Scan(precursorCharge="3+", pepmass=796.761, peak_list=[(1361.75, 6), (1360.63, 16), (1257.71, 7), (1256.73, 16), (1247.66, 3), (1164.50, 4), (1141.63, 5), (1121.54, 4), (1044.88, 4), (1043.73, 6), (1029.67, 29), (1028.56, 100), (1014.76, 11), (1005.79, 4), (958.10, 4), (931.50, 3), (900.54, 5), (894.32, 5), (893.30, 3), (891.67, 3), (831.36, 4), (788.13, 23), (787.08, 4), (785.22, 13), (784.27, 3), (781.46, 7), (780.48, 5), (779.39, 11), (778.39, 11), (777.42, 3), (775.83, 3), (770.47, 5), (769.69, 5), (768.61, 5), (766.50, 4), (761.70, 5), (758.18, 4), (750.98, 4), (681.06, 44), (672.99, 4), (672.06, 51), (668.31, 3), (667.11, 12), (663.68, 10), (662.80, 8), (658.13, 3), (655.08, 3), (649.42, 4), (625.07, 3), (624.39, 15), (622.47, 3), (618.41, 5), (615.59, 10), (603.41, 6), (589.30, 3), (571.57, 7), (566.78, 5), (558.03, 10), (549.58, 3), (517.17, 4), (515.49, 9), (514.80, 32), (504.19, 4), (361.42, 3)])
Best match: MK[+15.9949]TILSNQTVDIPENVDITLK [near certain, 99%]
From protein: Large ribosomal subunit protein uL6 (RPL9, P32969)
Observed mass: 2387.261 Da
Fragment annotation: 361.42 [y3 +TLK], 589.30 [y5 +DI], 931.50 [y8 +ENV], 1028.56 [y9 +P], 514.80 [y9(2+)], 1141.63 [y10 +I], 1256.73 [y11 +D], 603.41 [b5], 1247.66 [b11], 624.39 [b11(2+)], 1360.63 [b12 +I], 681.06 [b12(2+)], 900.54 [b16(2+)], 958.10 [b17(2+) +D], 1014.76 [b18(2+) +I], 558.03 [b10-H2O(2+)], 615.59 [b11-H2O(2+)], 672.06 [b12-H2O(2+)], 1029.67 [y9 13C], 1257.71 [y11 13C], 1361.75 [b12 13C]

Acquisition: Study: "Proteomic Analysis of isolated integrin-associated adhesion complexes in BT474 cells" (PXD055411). Species of origin: Homo sapiens. Sample details: strain: BT474; material: isolated integrin-associated adhesion complexes. Mass spectrometer used: LTQ FT. Fragment m/z values are accurate only to about 0.5.